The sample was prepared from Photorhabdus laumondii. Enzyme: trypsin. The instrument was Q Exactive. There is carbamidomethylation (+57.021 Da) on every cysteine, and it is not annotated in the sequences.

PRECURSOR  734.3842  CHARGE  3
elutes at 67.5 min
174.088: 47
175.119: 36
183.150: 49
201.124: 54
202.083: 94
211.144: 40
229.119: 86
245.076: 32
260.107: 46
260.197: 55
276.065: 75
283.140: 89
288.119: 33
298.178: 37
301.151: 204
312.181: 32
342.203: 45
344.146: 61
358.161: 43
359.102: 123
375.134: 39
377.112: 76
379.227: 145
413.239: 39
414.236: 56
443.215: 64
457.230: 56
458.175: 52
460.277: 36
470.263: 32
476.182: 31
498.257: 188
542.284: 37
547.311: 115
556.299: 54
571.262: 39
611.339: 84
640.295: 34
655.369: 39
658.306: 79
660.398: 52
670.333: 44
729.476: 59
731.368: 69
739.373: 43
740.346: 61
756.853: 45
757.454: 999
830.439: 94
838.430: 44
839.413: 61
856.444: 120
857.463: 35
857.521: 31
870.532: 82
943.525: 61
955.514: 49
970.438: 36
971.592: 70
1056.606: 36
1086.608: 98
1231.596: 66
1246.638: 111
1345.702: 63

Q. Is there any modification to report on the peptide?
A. No.

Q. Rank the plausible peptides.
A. NSVIDEVVVCDTIPLSAEIK (confident)

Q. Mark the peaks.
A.
* 174.088 = a2+
* 183.150 = internal IP-CO
* 201.124 = internal LS
* 202.083 = b2+
* 211.144 = internal IP
* 229.119 = internal ID
* 245.076 = internal DE
* 260.107 = internal VC
* 260.197 = y2+
* 276.065 = internal CD
* 283.140 = b3-H2O+
* 288.119 = internal SAE
* 298.178 = internal PLS
* 301.151 = b3+
* 344.146 = internal DEV
* 358.161 = internal IDE
* 359.102 = internal CDT-H2O
* 375.134 = internal VCD
* 377.112 = internal CDT
* 379.227 = y7++
* 414.236 = b4+
* 443.215 = internal DEVV
* 457.230 = internal VIDE
* 460.277 = y4+
* 476.182 = internal VCDT
* 498.257 = internal PLSAE
* 547.311 = y5+
* 611.339 = internal PLSAEI
* 640.295 = b6-H2O+
* 658.306 = b6+
* 660.398 = y6+
* 740.346 = b7-NH3+
* 757.454 = y7+
* 838.430 = b8-H2O+
* 839.413 = b8-NH3+
* 856.444 = b8+
* 870.532 = y8+
* 955.514 = b9+
* 1086.608 = y10+
* 1246.638 = y11+
* 1345.702 = y12+

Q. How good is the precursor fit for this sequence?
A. Referenced to the computed m/z of 734.3838, the error is +0.5 ppm.

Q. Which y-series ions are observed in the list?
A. y2, y4, y5, y6, y7, y8, y10, y11 and y12.